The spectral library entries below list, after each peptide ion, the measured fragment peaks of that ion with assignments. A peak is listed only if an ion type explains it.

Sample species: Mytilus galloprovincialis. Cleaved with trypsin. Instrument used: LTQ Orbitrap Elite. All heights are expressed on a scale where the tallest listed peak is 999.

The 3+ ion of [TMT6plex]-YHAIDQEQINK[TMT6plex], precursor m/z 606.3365
101.071 138 imm. Q
110.071 272 imm. H
230.170 999 intact tag
376.276 591 y1
393.233 202 b1
473.289 126 y2-NH3
490.318 635 y2
502.296 91 a2
530.292 596 b2
573.337 120 a3
601.330 890 b3
603.403 460 y3
714.419 164 b4
731.459 153 y4
829.444 261 b5
860.509 94 y5
1086.542 108 b7
Assignment confidence: 99%

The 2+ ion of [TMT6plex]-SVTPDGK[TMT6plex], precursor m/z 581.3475
230.170 999 intact tag
289.207 55 a1
317.201 192 b1
358.264 253 y1-H2O
376.275 240 y1
388.275 135 a2
416.270 187 b2
433.296 304 y2
489.322 63 a3
517.318 256 b3
548.323 76 y3
645.376 473 y4
729.398 183 b5
746.425 136 y5
786.420 63 b6
845.486 85 y6
1161.686 130 precursor
Assignment confidence: 99%